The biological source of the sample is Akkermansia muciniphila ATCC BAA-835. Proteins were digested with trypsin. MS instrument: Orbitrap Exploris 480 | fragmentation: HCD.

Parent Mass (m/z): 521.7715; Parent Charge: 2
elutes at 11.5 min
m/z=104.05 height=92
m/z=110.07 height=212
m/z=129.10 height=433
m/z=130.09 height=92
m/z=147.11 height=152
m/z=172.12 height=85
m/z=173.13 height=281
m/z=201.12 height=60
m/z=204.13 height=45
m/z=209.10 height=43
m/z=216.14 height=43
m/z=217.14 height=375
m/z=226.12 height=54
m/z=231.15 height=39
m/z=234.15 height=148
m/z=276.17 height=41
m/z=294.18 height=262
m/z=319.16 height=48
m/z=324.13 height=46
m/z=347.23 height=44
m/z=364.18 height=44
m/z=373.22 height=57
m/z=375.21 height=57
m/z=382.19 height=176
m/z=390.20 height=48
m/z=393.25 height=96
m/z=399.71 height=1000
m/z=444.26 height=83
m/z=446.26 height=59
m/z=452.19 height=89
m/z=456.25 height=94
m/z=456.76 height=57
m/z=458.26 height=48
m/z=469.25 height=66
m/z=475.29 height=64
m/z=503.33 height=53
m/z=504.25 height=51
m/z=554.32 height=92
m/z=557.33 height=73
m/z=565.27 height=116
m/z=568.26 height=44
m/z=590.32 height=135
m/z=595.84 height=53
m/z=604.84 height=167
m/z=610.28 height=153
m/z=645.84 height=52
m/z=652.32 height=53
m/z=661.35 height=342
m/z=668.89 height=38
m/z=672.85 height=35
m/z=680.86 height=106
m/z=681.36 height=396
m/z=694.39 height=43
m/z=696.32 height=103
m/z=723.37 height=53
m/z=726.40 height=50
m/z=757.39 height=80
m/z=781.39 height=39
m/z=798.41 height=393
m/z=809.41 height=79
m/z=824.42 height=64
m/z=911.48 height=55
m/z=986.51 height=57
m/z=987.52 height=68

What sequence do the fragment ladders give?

The precursor at m/z 521.7715 with charge 2+ has a neutral mass of 1041.528 Da.

Here is the y series, read from the C-terminus and starting from water plus a proton (19.018):
y1 147.11: +128.09 = K
y2 234.15: +87.04 = S
y3 347.23: +113.08 = L/I
y4 475.29: +128.06 = Q
y5 590.32: +115.03 = D
y6 661.35: +71.03 = A
y7 798.41: +137.06 = H
y8 911.48: +113.07 = L/I
From the final y ion to the whole peptide (MH+): 131.06 = M

Take a proton (1.007) as the start and read the b series from the N-terminus:
b 382.19: +381.18 = a gap of unknown composition
b 568.26: +186.07 = a gap that may be W, or A + D, or E + G (this step gives no order)
b 696.32: +128.06 = Q
b 809.41: +113.09 = L/I
MH+ minus water minus the last b ion: 215.12 = a gap that may be K + S (this step gives no order)

The sequence assigned to this spectrum is MIHADQLSK, and its computed mass is 1041.528 Da. The ladders do not distinguish L from I.

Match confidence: 99%
Peaks accounted for:
mz,ion
147.11,y1
234.15,y2
347.23,y3
475.29,y4
590.32,y5
661.35,y6
798.41,y7
399.71,y7 2+
911.48,y8
456.25,y8 2+
382.19,b3
568.26,b5
696.32,b6
809.41,b7
129.10,y1-H2O
130.09,y1-NH3
216.14,y2-H2O
458.26,y4-NH3
781.39,y7-NH3
364.18,b3-H2O
217.14,a2
173.13,int LS-CO
201.12,int LS
209.10,int HA
324.13,int HAD
452.19,int HADQ
104.05,Imm-M
110.07,Imm-H
Probably mixed in: TKQQAPSTIGYADGK, charge 3, m/z 522.27; its peaks: y2 204.13, y3 319.16, y4 390.20, y6 610.28, y7 723.37, y8 824.42